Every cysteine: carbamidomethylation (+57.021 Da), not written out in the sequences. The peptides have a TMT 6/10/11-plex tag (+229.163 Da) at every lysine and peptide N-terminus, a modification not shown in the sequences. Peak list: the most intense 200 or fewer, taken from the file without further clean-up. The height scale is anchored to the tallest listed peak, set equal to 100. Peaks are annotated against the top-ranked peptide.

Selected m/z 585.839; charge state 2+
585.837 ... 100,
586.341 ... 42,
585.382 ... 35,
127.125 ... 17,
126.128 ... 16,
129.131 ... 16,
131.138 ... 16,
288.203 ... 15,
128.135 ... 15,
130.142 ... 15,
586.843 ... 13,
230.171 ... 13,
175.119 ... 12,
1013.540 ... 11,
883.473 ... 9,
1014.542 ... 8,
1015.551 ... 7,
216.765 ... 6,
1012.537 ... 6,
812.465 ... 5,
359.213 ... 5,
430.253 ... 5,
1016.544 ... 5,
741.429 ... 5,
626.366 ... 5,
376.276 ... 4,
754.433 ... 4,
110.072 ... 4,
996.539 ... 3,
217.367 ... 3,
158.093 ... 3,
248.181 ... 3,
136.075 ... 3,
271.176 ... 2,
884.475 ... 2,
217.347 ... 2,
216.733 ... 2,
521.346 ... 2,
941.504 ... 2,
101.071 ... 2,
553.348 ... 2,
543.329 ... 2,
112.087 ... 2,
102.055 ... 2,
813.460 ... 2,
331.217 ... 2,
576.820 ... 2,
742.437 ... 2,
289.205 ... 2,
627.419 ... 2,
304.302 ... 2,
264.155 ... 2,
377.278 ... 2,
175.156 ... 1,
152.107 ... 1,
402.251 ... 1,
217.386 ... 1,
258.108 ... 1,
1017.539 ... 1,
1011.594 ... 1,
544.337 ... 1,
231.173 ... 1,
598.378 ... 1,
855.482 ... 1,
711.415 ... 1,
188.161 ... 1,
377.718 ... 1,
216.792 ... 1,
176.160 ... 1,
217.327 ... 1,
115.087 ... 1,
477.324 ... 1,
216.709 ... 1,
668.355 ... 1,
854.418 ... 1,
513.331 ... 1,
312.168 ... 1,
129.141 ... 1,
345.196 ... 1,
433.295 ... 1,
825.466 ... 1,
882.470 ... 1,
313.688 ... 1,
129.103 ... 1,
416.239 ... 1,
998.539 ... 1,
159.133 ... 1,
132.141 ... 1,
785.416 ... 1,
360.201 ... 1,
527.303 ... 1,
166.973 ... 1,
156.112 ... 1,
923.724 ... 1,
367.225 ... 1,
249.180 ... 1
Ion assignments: 175.119 y1; 288.203 y2; 741.429 y6; 812.465 y7; 359.213 b1; 430.253 b2; 527.303 b3; 626.366 b4; 754.433 b5; 883.473 b6; 996.539 b7; 158.093 y1-NH3; 271.176 y2-NH3; 264.155 y4-H2O(2+); 313.688 y5-H2O(2+); 331.217 a1; 402.251 a2; 598.378 a4; 855.482 a6; 585.837 parent(2+); 258.108 int(QE); 101.071 immonium Q; 102.055 immonium E; 112.087 immonium R-NH3; 230.171 tag ion; 126.128 tag reporter; 127.125 tag reporter; 128.135 tag reporter; 129.131 tag reporter; 129.141 tag reporter; 130.142 tag reporter; 131.138 tag reporter; 132.141 tag reporter isotope; 231.173 tag ion isotope; 289.205 y2 isotope; 586.341 parent(2+) isotope; 586.843 parent(2+) 2nd isotope; 742.437 y6 isotope; 884.475 b6 isotope
Best hit: EAPVQELR, secure
PTMs: only the fixed ones; Elemental formula: C48[13C]4H88N13[15N]O16; Calculated mass: 1169.6607 Da; Backbone bonds with an ion: 7 of 7; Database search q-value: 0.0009; Observed mass: 1169.663 Da

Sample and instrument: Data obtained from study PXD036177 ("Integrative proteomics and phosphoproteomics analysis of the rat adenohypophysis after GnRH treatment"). Sample from Rattus norvegicus. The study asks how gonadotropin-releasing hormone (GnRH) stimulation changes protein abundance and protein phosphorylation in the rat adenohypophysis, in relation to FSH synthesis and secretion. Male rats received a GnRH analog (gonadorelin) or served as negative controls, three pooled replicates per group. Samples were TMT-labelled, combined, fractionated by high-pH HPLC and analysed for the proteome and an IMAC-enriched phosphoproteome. Experimental condition: material: adenohypophysis; multiplexed conditions: negative control and GnRH (gonadorelin) treated. Proteins were proteolysed with trypsin. Fragmentation was carried out by HCD, with Q Exactive HF as the instrument.